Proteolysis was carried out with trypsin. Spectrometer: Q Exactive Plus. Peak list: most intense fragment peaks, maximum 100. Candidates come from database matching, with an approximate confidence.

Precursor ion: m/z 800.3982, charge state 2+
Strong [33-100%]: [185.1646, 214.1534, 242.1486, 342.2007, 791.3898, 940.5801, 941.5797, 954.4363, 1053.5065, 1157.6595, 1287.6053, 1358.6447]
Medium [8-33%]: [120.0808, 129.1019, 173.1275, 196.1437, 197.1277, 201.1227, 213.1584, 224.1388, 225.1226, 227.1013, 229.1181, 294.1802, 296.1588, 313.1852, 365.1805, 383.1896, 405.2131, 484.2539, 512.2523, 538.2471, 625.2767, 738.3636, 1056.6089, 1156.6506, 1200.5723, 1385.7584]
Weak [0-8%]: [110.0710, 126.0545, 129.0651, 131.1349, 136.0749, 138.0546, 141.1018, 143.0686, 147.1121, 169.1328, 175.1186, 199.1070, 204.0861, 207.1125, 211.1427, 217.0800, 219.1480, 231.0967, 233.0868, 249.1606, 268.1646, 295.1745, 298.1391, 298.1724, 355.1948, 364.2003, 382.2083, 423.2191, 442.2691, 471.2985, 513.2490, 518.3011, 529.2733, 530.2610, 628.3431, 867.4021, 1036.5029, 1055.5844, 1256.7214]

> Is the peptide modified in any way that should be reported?
No, there is none to report.

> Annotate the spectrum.
120.0808 is imm F | 129.1019 is y(1)-H2O | 147.1121 is y(1) | 173.1275 is internal-IS-CO | 201.1227 is internal-IS | 214.1534 is a(2) | 217.0800 is internal-SE | 224.1388 is b(2)-H2O | 225.1226 is b(2)-NH3 | 242.1486 is b(2) | 294.1802 is y(2) | 295.1745 is b(3)-H2O | 296.1588 is b(3)-NH3 | 313.1852 is b(3) | 382.2083 is b(4)-H2O | 383.1896 is b(4)-NH3 | 405.2131 is y(3)-H2O | 423.2191 is y(3) | 529.2733 is b(5)-H2O | 530.2610 is b(5)-NH3 | 538.2471 is y(4) | 625.2767 is y(5) | 628.3431 is b(6)-H2O | 738.3636 is y(6) | 791.3898 is precursor-H2O 2+ | 867.4021 is y(7) | 954.4363 is y(8) | 1053.5065 is y(9) | 1200.5723 is y(10) | 1287.6053 is y(11) | 1358.6447 is y(12)

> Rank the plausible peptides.
QIASFVSEISDEFK
Estimated confidence: very high

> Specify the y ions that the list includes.
y1, y2, y3, y4, y5, y6, y7, y8, y9, y10, y11 and y12.